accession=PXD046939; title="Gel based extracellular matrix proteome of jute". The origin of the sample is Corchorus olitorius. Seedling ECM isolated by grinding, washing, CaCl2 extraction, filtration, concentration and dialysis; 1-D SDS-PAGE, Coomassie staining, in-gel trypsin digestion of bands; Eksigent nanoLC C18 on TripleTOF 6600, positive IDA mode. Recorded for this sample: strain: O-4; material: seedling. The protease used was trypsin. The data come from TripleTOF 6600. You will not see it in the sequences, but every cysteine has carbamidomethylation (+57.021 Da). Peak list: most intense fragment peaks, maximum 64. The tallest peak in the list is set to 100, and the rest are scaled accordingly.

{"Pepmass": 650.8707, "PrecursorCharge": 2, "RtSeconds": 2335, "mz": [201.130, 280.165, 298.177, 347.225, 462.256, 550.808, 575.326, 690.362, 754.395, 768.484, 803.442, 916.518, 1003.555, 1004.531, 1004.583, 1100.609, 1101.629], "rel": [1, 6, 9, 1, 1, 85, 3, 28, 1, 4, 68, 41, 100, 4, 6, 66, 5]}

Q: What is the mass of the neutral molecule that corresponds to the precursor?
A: Taking the proton mass 1.00728 off the m/z and then multiplying by 2 gives 1299.727 Da.

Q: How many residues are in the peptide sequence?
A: The peptide has 12 residues.

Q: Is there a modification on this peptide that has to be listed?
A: The answer is no.

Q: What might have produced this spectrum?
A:
  SIPSIIDLDSLK - high

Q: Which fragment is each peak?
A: 280.165 -> b3-H2O, 298.177 -> b3, 347.225 -> y3, 462.256 -> y4, 550.808 -> y10++, 575.326 -> y5, 690.362 -> y6, 803.442 -> y7, 916.518 -> y8, 1003.555 -> y9, 1100.609 -> y10, 1101.629 -> y10 13C

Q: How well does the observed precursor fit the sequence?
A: The error is -1.3 ppm relative to the theoretical m/z of 650.8716.

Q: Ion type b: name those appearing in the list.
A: b3.